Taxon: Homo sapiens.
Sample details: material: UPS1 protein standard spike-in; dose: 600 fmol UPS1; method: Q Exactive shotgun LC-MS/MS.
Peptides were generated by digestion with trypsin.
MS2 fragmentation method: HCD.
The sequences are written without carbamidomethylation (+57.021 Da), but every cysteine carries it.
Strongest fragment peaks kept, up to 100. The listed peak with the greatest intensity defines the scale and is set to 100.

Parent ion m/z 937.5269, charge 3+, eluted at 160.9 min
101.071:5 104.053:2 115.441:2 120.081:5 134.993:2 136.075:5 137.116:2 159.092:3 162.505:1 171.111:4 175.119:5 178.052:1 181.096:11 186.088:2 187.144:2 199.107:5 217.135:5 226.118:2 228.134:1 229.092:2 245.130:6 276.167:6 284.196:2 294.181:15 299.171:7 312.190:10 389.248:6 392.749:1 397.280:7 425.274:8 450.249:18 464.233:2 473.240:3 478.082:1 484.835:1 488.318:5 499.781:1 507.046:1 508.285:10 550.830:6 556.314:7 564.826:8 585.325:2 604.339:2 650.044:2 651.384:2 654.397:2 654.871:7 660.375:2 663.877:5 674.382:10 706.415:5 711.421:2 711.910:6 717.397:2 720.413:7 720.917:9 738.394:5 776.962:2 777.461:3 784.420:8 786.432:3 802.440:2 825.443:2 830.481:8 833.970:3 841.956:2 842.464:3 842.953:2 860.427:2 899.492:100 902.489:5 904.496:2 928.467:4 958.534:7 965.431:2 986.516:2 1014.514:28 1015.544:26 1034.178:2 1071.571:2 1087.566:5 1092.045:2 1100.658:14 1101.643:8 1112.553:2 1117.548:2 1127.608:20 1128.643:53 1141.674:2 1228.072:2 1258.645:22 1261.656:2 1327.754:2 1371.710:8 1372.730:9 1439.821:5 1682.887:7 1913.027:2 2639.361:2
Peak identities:
y1 +R	175.119
y2 +T	276.167
y3 +I	389.248
y4 +V	488.318
y6 +GE	674.382
y7 +Q	802.440
y8 +P	899.492
y8^2+	450.249
y9 +D	1014.514
y10 +L	1127.608
y11 +M	1258.645
y12 +I	1371.710
y15 +PTL	1682.887
y15^2+	841.956
b2 +LN	228.134
b5 +RLY	660.375
b6 +G	717.397
b7 +I	830.481
b8 +Q	958.534
b9 +G	1015.544
b9^2+	508.285
b10 +I	1128.643
b10^2+	564.826
b12^2+ +PT	663.877
b13 +L	1439.821
b13^2+	720.413
b14^2+ +I	776.962
b15^2+ +M	842.464
y7-H2O	784.420
b9-NH3^2+	499.781
b10-NH3^2+	556.314
b11-H2O^2+	604.339
b12-H2O^2+	654.871
b13-H2O^2+	711.421
b13-NH3^2+	711.910
b15-NH3^2+	833.970
a10	1100.658
int GI	171.111
int PT-H2O	181.096
int QG	186.088
int PT	199.107
int IM-CO	217.135
int PQ	226.118
int IM	245.130
int IPT-H2O	294.181
int GIQ	299.171
int IPT	312.190
int IPTL	425.274
int IMLD	473.240
Q immonium	101.071
M immonium	104.053
Y immonium	136.075
b13^2+ iso1	720.917
b14^2+ iso1	777.461
Leading candidate: LNRLYGIQGIPTLIMLDPQGEVITR
Reliability: 99%
Other contenders: none
PTMs: none | Chemical formula: C126H212N34O36S | Monoisotopic mass: 2809.5524 Da | Mass error: +2.3 ppm | Protein: Nucleoredoxin (NXN, Q6DKJ4) | Residues: 266-290 | Protein's organism: Homo sapiens | Order taken from the database: L1-N2, R3-Y5, P11-T12, G20-E21